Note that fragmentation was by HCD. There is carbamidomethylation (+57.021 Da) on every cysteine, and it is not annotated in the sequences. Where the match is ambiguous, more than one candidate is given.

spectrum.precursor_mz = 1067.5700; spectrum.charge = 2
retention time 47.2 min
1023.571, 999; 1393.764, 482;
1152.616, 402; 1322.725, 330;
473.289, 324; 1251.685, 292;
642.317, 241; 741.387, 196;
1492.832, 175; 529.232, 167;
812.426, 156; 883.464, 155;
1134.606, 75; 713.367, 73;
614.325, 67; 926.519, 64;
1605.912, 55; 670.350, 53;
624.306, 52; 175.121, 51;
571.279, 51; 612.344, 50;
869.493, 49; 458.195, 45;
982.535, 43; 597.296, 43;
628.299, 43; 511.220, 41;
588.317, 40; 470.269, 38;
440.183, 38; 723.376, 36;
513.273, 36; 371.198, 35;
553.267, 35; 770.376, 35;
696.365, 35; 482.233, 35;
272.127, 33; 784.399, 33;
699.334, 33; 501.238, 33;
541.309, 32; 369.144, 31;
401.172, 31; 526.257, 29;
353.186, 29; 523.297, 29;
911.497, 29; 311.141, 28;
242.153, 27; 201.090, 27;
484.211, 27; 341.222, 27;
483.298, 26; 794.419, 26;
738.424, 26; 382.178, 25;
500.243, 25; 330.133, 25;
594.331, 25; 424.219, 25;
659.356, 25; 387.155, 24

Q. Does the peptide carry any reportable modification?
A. None to report.

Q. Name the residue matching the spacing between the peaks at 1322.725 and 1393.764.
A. The residue matching the gap of 71.039 is alanine (A), residue mass 71.037.

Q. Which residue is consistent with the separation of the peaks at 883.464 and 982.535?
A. The peaks are 99.071 apart, matching valine (V) with residue mass 99.068.

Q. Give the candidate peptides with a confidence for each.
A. AAEEGALVAAVEPGPLADGAAVR
Certainty: 99%
Other possibilities: n/a

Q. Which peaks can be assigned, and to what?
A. 175.12 [y1], 473.29 [y5], 588.32 [y6], 659.36 [y7], 869.49 [y9], 926.52 [y10], 1023.57 [y11], 1152.62 [y12], 1251.69 [y13], 1322.73 [y14], 1393.76 [y15], 1492.83 [y16], 1605.91 [y17], 272.13 [b3], 401.17 [b4], 458.20 [b5], 529.23 [b6], 642.32 [b7], 741.39 [b8], 812.43 [b9], 883.46 [b10], 982.54 [b11], 1134.61 [y12-H2O], 440.18 [b5-H2O], 511.22 [b6-H2O], 624.31 [b7-H2O], 723.38 [b8-H2O], 794.42 [b9-H2O], 501.24 [a6], 614.33 [a7], 201.09 [internal-AE], 242.15 [internal-GAL], 330.13 [internal-AEE], 341.22 [internal-GALV], 371.20 [internal-EGAL], 387.16 [internal-AEEG]